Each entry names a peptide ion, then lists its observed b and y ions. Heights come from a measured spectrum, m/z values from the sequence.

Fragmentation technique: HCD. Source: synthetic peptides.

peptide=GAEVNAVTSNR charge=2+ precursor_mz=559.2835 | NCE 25
BEGIN PEAKS
* 129.066 30 = b2
* 175.119 3 = y1
* 258.108 77 = b3
* 289.162 6 = y2
* 357.177 27 = b4
* 376.194 21 = y3
* 381.199 2 = y7++
* 430.733 7 = y8++
* 471.220 7 = b5
* 477.242 86 = y4
* 495.254 9 = y9++
* 542.257 18 = b6
* 576.310 67 = y5
* 641.325 7 = b7
* 647.347 45 = y6
* 742.373 2 = b8
* 761.390 100 = y7
* 860.458 26 = y8
* 989.501 4 = y9
END PEAKS

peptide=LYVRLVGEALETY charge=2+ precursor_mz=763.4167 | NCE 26
BEGIN PEAKS
* 182.081 39 = y1
* 277.155 11 = b2
* 283.129 100 = y2
* 376.223 2 = b3
* 412.171 9 = y3
* 465.774 7 = b8++
* 501.293 38 = b9++
* 525.255 3 = y4
* 532.324 5 = b4
* 557.835 14 = b10++
* 596.293 4 = y5
* 622.356 20 = b11++
* 645.408 7 = b5
* 672.880 23 = b12++
* 744.477 37 = b6
* 782.357 3 = y7
* 801.498 7 = b7
* 881.425 1 = y8
* 930.541 32 = b8
* 1001.578 53 = b9
* 1114.662 54 = b10
* 1150.610 3 = y10
* 1243.704 72 = b11
* 1249.679 5 = y11
* 1344.752 5 = b12
END PEAKS

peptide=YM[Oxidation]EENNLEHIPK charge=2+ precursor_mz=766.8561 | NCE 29
BEGIN PEAKS
* 147.113 12 = y1
* 244.166 100 = y2
* 311.106 20 = b2
* 357.250 12 = y3
* 440.149 10 = b3
* 494.309 7 = y4
* 569.191 2 = b4
* 588.735 8 = b9++
* 611.807 8 = y10++
* 623.351 8 = y5
* 685.324 11 = y11++
* 964.521 12 = y8
* 1093.564 9 = y9
* 1176.463 21 = b9
* 1222.606 29 = y10
* 1289.547 16 = b10
END PEAKS

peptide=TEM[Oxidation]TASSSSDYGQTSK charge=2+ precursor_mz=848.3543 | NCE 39
BEGIN PEAKS
* 147.113 29 = y1
* 231.098 66 = b2
* 234.145 52 = y2
* 335.193 74 = y3
* 378.133 36 = b3
* 463.251 23 = y4
* 479.181 12 = b4
* 520.273 100 = y5
* 683.336 84 = y6
* 798.363 29 = y7
* 885.395 31 = y8
* 972.427 36 = y9
* 1059.459 35 = y10
* 1146.491 61 = y11
* 1217.528 28 = y12
* 1318.576 14 = y13
END PEAKS

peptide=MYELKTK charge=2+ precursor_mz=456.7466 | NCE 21
BEGIN PEAKS
* 147.113 6 = y1
* 248.160 9 = y2
* 295.111 57 = b2
* 309.695 1 = y5++
* 376.255 10 = y3
* 391.226 20 = y6++
* 424.154 18 = b3
* 489.340 28 = y4
* 537.238 4 = b4
* 618.382 100 = y5
* 665.333 1 = b5
* 766.380 3 = b6
* 781.445 63 = y6
END PEAKS

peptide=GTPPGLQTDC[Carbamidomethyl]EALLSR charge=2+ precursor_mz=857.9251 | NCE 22
BEGIN PEAKS
* 523.287 1 = b6
* 778.891 100 = y14++
* 1064.504 2 = y9
* 1192.563 2 = y10
* 1459.721 3 = y13
END PEAKS

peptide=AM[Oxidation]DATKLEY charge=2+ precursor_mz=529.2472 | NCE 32
BEGIN PEAKS
* 182.081 100 = y1
* 219.080 61 = b2
* 311.124 9 = y2
* 334.107 55 = b3
* 374.189 2 = b7++
* 405.144 14 = b4
* 438.710 5 = b8++
* 493.729 12 = y8++
* 506.192 15 = b5
* 552.303 31 = y4
* 634.286 9 = b6
* 653.350 45 = y5
* 724.388 35 = y6
* 747.371 24 = b7
* 839.415 91 = y7
* 876.413 20 = b8
END PEAKS

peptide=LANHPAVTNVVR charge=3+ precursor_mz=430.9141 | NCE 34
BEGIN PEAKS
* 175.119 28 = y1
* 185.128 9 = b2
* 267.145 1 = b5++
* 274.187 24 = y2
* 299.171 2 = b3
* 302.664 7 = b6++
* 373.256 22 = y3
* 428.256 13 = y8++
* 436.230 16 = b4
* 487.299 40 = y4
* 496.785 8 = y9++
* 533.283 3 = b5
* 553.807 2 = y10++
* 588.346 43 = y5
* 604.320 21 = b6
* 687.415 17 = y6
* 703.389 9 = b7
* 758.452 15 = y7
* 855.505 100 = y8
* 918.479 1 = b9
* 992.564 1 = y9
END PEAKS

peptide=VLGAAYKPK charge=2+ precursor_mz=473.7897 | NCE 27
BEGIN PEAKS
* 213.160 29 = b2
* 244.166 6 = y2
* 270.181 8 = b3
* 339.203 1 = y6++
* 341.218 2 = b4
* 367.713 10 = y7++
* 372.261 3 = y3
* 424.255 20 = y8++
* 535.324 6 = y4
* 606.361 13 = y5
* 677.398 7 = y6
* 734.420 100 = y7
* 847.504 12 = y8
END PEAKS

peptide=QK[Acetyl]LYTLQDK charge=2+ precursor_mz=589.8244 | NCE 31
BEGIN PEAKS
* 147.113 15 = y1
* 262.140 39 = y2
* 299.171 27 = b2
* 390.198 29 = y3
* 395.229 56 = b6++
* 412.255 11 = b3
* 503.282 30 = y4
* 525.795 2 = y8++
* 575.319 2 = b4
* 604.330 69 = y5
* 676.366 2 = b5
* 767.393 100 = y6
* 789.451 2 = b6
* 880.477 96 = y7
* 1032.536 3 = b8
* 1050.583 8 = y8
END PEAKS

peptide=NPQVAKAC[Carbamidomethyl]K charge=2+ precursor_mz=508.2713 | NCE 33
BEGIN PEAKS
* 147.113 13 = y1
* 212.103 6 = b2
* 307.143 10 = y2
* 340.162 13 = b3
* 378.181 14 = y3
* 402.723 6 = y7++
* 439.230 5 = b4
* 451.250 100 = y8++
* 506.276 7 = y4
* 510.267 2 = b5
* 577.313 31 = y5
* 676.381 33 = y6
* 709.399 2 = b7
* 804.440 13 = y7
* 869.430 2 = b8
* 901.492 3 = y8
END PEAKS

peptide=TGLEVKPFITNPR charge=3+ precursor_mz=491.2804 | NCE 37
BEGIN PEAKS
* 159.076 14 = b2
* 175.119 3 = y1
* 244.135 1 = y4++
* 272.172 10 = y2
* 386.215 4 = y3
* 401.203 3 = b4
* 422.737 9 = y7++
* 486.785 8 = y8++
* 487.262 25 = y4
* 500.271 1 = b5
* 600.346 14 = y5
* 685.893 1 = y12++
* 747.415 14 = y6
* 844.468 100 = y7
* 872.488 1 = b8
* 972.562 9 = y8
* 1071.631 3 = y9
END PEAKS

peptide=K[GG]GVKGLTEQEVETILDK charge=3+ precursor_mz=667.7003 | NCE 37
BEGIN PEAKS
* 147.113 55 = y1
* 262.140 86 = y2
* 375.224 100 = y3
* 399.235 18 = b3
* 399.745 8 = b7++
* 464.267 15 = b8++
* 488.308 40 = y4
* 527.330 41 = b4
* 584.351 15 = b5
* 589.356 66 = y5
* 592.817 8 = b10++
* 697.436 71 = b6
* 718.398 83 = y6
* 798.483 45 = b7
* 817.467 66 = y7
* 870.481 6 = b15++
* 927.526 41 = b8
* 946.509 36 = y8
* 1055.584 13 = b9
* 1074.568 13 = y9
* 1184.627 8 = b10
END PEAKS